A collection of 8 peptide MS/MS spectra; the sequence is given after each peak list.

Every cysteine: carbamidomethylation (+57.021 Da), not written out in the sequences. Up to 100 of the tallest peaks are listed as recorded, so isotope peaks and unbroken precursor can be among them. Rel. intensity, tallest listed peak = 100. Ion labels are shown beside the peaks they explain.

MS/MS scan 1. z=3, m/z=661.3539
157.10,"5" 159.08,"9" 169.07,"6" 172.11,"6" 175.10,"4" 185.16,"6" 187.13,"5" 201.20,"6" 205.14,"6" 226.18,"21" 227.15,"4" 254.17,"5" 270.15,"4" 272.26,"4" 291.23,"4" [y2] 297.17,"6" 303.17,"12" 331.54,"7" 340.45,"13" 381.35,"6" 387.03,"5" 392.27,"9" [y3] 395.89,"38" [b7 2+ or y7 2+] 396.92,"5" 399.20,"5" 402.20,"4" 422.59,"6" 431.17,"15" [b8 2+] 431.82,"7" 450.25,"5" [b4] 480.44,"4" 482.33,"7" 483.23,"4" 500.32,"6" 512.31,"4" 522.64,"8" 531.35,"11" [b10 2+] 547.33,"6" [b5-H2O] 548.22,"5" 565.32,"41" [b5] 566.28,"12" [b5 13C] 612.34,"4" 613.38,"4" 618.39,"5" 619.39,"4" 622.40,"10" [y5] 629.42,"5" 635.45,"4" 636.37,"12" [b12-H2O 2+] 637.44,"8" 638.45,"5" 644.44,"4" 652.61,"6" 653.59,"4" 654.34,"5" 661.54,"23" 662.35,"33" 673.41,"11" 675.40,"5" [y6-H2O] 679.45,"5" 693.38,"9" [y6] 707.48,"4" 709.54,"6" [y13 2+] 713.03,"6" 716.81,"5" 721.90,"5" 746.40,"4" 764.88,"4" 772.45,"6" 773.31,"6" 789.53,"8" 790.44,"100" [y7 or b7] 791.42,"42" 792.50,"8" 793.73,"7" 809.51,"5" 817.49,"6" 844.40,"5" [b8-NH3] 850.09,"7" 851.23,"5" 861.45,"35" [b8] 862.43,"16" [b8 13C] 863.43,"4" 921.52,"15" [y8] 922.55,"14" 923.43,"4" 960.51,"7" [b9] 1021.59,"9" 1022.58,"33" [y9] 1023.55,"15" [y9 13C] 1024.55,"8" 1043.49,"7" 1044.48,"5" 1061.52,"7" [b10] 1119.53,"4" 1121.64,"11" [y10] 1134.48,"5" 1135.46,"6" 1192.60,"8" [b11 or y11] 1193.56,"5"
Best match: K[Label:13C(6)15N(2)]QNADPQAVTMPATETK[Label:13C(6)15N(2)]K[Label:13C(6)15N(2)]
Conf.: 99%

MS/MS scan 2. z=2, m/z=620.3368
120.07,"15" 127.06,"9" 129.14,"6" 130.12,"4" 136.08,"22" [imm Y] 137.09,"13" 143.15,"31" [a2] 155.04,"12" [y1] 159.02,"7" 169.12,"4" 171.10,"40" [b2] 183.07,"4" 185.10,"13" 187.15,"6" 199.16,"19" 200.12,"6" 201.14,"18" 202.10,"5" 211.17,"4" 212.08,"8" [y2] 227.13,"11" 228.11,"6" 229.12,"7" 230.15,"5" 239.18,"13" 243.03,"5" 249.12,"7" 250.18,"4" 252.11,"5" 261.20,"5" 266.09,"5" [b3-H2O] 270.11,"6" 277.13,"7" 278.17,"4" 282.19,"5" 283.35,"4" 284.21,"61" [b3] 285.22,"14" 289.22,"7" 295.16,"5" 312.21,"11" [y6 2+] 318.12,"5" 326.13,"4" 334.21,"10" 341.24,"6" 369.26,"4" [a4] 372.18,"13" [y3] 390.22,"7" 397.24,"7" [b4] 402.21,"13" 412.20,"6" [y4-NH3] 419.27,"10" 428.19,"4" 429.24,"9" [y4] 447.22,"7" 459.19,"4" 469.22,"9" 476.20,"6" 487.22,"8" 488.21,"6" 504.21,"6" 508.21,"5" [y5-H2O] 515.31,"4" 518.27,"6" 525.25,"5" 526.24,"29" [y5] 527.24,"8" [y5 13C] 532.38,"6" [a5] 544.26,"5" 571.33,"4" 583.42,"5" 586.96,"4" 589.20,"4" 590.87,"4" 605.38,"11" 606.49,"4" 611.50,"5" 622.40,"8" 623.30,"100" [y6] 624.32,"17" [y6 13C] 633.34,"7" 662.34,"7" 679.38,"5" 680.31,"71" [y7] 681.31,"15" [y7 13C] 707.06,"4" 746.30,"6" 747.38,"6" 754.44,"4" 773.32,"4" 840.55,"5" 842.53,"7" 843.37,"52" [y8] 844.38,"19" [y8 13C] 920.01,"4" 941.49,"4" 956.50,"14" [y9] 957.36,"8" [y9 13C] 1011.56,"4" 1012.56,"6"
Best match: GILLYGPPGCGK[Label:13C(6)15N(2)]
Conf.: 99%

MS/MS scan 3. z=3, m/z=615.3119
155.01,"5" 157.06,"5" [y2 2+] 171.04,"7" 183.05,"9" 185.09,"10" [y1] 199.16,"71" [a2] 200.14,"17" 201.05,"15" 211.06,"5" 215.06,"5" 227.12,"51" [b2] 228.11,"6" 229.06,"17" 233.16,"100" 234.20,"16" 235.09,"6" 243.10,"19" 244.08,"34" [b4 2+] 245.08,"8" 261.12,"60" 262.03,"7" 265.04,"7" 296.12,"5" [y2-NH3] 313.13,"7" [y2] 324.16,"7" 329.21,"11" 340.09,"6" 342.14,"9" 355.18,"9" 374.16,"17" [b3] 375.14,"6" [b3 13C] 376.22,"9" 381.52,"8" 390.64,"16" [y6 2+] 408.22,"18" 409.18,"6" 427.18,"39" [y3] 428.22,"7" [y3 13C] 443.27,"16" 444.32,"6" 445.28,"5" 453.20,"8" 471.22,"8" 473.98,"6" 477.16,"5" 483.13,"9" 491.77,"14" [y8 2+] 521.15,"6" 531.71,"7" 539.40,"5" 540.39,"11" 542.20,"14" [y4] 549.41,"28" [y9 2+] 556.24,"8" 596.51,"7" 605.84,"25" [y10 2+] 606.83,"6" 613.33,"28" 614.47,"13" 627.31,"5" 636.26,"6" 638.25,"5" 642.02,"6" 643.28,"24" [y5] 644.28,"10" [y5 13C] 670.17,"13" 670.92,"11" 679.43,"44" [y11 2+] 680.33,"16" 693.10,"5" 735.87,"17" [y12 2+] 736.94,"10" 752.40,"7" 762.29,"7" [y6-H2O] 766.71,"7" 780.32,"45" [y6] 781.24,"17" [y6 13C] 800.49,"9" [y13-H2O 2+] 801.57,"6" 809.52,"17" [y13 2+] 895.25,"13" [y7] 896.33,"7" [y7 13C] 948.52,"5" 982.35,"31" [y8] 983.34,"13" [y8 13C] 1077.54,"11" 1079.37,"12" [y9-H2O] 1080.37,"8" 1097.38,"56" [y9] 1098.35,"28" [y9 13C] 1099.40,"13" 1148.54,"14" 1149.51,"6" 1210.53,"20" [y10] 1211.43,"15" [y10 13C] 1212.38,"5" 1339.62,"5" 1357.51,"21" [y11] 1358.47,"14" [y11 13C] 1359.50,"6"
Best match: ILFIFIDSDHTDNQR[Label:13C(6)15N(4)]
Conf.: 99%

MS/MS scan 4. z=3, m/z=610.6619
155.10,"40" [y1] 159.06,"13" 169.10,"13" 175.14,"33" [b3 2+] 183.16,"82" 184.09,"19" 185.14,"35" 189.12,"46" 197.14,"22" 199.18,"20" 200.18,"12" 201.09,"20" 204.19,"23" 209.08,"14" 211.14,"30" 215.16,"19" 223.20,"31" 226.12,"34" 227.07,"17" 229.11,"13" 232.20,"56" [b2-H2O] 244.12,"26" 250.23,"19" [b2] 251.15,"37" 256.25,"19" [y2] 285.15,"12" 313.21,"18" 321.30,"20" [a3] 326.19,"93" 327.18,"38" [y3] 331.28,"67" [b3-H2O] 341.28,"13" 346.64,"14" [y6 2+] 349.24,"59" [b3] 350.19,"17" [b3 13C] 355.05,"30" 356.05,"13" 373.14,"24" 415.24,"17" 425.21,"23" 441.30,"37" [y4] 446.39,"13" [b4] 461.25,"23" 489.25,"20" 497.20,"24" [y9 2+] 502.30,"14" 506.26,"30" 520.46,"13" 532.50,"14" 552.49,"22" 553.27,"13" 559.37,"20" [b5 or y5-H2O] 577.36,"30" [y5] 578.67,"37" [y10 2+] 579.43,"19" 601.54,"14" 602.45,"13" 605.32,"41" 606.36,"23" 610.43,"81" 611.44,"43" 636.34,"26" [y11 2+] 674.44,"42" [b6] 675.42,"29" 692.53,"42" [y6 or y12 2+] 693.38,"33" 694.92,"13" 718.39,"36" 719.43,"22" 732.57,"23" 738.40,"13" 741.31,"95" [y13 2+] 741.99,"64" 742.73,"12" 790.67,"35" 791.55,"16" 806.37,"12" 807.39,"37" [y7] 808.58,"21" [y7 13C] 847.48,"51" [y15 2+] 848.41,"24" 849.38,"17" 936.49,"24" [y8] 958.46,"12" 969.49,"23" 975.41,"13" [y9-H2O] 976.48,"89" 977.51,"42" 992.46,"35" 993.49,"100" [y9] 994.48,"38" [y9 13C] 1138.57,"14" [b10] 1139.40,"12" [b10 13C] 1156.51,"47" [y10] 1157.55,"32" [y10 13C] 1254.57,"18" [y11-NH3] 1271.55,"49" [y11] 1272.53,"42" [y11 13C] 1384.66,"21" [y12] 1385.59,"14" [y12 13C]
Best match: K[Label:13C(6)15N(2)]LVPLDYGEDDK[Label:13C(6)15N(2)]NATK[Label:13C(6)15N(2)]
Conf.: 99%

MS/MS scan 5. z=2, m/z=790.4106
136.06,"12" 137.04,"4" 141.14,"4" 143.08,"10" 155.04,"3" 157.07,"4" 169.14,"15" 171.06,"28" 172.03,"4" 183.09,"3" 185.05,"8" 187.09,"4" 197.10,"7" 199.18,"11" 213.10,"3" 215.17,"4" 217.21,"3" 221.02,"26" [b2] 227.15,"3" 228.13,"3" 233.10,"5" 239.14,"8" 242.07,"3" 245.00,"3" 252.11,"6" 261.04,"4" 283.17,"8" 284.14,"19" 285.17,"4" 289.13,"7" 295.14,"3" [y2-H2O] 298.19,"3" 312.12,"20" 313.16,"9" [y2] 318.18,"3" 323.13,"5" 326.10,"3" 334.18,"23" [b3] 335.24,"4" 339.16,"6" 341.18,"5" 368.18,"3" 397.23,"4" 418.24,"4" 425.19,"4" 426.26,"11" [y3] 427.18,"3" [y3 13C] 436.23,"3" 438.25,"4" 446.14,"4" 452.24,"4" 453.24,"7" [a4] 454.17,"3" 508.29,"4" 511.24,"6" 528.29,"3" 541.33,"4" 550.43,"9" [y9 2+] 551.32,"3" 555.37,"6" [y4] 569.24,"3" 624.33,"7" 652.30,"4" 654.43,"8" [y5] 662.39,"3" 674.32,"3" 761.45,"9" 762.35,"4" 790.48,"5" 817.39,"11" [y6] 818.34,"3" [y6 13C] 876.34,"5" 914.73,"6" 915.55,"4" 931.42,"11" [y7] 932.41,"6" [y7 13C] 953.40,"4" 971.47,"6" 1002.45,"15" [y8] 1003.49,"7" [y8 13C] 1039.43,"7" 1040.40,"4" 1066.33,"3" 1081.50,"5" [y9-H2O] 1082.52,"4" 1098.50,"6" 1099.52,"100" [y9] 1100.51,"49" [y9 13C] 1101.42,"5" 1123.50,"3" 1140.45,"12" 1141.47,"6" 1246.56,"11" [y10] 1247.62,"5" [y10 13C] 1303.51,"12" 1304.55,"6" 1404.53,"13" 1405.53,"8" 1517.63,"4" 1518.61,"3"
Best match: YGLFPANYVELR[Label:13C(6)15N(4)]Q
Conf.: 99%

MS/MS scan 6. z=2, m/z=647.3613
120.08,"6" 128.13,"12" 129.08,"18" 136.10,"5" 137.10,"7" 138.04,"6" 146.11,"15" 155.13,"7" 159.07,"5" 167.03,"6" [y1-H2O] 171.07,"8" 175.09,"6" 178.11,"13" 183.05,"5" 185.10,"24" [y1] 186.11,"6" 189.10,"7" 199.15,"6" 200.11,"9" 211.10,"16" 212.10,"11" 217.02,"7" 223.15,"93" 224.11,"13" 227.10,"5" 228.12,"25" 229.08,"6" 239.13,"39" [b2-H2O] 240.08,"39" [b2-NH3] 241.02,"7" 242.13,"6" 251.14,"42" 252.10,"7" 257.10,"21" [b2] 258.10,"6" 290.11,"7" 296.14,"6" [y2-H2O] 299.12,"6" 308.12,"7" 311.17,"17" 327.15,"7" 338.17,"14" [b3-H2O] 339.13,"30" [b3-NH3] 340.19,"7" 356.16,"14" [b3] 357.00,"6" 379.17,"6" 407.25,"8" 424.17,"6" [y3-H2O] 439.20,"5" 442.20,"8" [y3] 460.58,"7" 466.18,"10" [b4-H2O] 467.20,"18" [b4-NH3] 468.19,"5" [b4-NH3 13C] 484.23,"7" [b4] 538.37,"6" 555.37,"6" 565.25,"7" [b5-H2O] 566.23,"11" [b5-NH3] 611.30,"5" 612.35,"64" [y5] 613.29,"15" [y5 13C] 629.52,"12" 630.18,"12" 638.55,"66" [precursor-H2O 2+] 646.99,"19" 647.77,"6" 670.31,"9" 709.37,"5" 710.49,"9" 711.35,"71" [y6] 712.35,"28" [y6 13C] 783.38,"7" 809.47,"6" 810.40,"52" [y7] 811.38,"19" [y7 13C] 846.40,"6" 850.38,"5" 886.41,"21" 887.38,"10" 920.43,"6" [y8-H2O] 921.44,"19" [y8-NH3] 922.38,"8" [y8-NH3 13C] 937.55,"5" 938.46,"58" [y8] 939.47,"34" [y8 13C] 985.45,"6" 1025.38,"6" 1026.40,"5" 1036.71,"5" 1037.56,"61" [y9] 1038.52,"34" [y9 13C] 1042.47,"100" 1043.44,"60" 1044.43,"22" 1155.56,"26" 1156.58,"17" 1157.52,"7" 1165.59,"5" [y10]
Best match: QQVQVVGLQER[Label:13C(6)15N(4)]
Conf.: 99%

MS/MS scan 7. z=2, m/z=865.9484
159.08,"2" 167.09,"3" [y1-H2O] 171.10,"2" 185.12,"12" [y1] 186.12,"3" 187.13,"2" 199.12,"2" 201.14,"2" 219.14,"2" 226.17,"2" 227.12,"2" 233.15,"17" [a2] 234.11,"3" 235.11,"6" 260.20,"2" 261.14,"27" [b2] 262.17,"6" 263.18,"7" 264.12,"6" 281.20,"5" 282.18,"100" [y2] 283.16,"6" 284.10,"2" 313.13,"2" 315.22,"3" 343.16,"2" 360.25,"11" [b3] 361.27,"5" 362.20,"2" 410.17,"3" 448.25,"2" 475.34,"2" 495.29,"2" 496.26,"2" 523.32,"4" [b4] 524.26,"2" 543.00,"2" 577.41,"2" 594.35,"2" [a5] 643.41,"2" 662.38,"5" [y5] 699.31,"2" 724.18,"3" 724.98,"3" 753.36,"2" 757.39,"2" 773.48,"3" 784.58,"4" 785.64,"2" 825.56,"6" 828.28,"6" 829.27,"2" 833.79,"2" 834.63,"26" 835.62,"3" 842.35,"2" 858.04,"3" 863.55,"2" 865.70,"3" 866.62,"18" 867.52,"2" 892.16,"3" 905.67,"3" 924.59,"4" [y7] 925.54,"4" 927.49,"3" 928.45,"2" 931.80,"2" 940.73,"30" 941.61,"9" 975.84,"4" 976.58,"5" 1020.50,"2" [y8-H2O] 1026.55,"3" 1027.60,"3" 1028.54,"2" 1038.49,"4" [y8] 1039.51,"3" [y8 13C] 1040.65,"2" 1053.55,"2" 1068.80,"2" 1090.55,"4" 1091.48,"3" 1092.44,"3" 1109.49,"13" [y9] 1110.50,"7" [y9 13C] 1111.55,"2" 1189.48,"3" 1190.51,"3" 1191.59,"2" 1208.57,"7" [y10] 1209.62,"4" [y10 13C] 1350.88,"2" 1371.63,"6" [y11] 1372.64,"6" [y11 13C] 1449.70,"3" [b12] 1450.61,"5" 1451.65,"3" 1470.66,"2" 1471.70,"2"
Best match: FLVYVANFDEK[Label:13C(6)15N(2)]DPR[Label:13C(6)15N(4)]
Conf.: 99%

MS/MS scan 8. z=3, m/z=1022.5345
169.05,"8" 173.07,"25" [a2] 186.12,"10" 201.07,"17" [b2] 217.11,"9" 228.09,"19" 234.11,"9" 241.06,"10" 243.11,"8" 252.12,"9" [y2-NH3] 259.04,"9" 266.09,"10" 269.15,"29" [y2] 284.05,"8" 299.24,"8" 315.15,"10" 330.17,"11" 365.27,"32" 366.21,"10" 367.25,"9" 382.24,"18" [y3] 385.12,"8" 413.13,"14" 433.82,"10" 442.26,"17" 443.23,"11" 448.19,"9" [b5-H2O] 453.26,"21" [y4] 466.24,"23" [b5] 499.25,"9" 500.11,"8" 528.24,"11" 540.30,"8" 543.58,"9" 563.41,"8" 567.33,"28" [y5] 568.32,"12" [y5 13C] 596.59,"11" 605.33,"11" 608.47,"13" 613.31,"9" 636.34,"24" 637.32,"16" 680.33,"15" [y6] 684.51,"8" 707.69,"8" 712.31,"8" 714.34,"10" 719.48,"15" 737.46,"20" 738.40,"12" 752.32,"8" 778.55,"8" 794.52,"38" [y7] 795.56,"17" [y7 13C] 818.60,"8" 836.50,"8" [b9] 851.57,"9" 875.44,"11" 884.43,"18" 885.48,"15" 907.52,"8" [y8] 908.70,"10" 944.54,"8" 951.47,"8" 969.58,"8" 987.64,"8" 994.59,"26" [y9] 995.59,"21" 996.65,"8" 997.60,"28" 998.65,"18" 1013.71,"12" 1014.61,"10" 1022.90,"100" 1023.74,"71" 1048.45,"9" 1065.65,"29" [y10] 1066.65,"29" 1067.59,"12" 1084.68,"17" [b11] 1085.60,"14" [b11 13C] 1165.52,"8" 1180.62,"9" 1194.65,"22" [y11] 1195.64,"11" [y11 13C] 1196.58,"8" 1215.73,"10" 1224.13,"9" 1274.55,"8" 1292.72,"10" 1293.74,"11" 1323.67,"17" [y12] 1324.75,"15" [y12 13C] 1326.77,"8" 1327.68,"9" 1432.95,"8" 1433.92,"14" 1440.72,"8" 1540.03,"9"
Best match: TVPPAVTGITFLSGGQSEEEASINLNAINK[Label:13C(6)15N(2)]
Conf.: 99%

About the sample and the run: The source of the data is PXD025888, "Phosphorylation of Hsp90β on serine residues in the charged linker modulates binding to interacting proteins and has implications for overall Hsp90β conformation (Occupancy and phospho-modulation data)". Sample organism: Homo sapiens. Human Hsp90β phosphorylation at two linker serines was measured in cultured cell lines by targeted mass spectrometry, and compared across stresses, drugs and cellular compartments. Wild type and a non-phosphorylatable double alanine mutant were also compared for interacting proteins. Instrument: Orbitrap Fusion. The fragment scans are low resolution (about ±0.5 m/z).